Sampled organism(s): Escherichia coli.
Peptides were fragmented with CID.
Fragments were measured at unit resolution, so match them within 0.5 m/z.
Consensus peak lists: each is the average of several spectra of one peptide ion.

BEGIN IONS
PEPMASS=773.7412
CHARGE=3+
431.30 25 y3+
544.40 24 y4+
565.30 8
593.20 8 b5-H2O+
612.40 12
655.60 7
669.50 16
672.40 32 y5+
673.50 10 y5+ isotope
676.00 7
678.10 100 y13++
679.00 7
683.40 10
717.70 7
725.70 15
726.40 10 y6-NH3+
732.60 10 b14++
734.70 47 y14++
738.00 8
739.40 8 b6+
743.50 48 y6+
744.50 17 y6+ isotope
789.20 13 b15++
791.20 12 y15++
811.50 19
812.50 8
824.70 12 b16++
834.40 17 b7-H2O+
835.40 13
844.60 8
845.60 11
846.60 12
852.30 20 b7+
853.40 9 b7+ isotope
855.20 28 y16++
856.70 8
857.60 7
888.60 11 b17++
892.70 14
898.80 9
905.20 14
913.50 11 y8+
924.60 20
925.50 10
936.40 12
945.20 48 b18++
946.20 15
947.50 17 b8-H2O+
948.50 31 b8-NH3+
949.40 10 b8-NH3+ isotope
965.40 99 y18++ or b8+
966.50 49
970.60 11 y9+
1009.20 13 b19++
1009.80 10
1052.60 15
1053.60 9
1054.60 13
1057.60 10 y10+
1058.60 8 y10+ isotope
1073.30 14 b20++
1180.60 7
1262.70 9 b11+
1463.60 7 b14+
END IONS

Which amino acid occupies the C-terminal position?
That is arginine (R).

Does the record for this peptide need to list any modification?
No, none to report.

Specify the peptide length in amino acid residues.
Residues: 21.

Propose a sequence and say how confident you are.
- EFNGYQIIPTVSGGLAQIQQR, 99%

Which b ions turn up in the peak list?
b6, b7, b11, b14, b15, b16, b17, b18, b19 and b20.

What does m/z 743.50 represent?
For m/z 743.50, the assignment is y6+: the last 6 residues (AQIQQR), charge 1+.